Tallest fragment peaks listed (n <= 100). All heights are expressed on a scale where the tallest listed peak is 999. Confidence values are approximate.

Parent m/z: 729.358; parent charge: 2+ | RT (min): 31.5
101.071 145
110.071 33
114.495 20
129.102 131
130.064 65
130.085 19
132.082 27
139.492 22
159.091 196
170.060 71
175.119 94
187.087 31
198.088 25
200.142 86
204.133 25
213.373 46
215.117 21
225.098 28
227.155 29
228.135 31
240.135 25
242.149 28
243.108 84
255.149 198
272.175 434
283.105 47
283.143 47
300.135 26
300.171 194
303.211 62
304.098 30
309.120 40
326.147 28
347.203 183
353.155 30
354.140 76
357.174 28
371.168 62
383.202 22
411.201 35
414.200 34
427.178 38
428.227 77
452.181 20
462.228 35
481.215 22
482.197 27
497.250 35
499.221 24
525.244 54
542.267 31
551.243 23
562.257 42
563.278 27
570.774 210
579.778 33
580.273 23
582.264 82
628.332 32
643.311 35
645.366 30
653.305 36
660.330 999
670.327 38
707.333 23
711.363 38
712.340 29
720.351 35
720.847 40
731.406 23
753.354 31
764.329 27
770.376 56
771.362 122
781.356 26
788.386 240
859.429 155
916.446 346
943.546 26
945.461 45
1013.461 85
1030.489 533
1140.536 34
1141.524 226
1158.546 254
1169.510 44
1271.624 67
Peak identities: 175.119: y1 +R, 347.203: y3 +TA, 462.228: y4 +D, 563.278: y5 +T, 660.330: y6 +P, 788.386: y7 +Q, 859.429: y8 +A, 916.446: y9 +G, 1030.489: y10 +N, 1158.546: y11 +Q, 579.778: y11²⁺, 1271.624: y12 +L, 300.171: b2 +WL, 428.227: b3 +Q, 542.267: b4 +N, 670.327: b6 +GA, 643.311: y6-NH3, 770.376: y7-H2O, 771.362: y7-NH3, 1013.461: y10-NH3, 1140.536: y11-H2O, 1141.524: y11-NH3, 570.774: y11-H2O²⁺, 411.201: b3-NH3, 525.244: b4-NH3, 582.264: b5-NH3, 653.305: b6-NH3, 781.356: b7-NH3, 272.175: a2, 720.351: precursor-H2O²⁺, 720.847: precursor-NH3²⁺, 242.149: int LQ, 243.108: int QN, 371.168: int QNGA, 101.071: Q immonium, 159.091: W immonium
Candidate sequences:
#1 WLQNGAQPTDTAR [confident]
Modifications: none
Bonds covered: 11 of 12
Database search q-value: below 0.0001

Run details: The origin of the sample is Maribacter sp. MAR_2009_72. Sample details: strain: MAR_2009_72 (DSM 29384); material: cells; medium: HaHa_100V with 0.3 g/L casamino acids; treatment: galactose; dose: 2 g/L; time: harvest at OD600 0.25. Cleaved with trypsin. Spectra were recorded on Q Exactive HF using HCD fragmentation.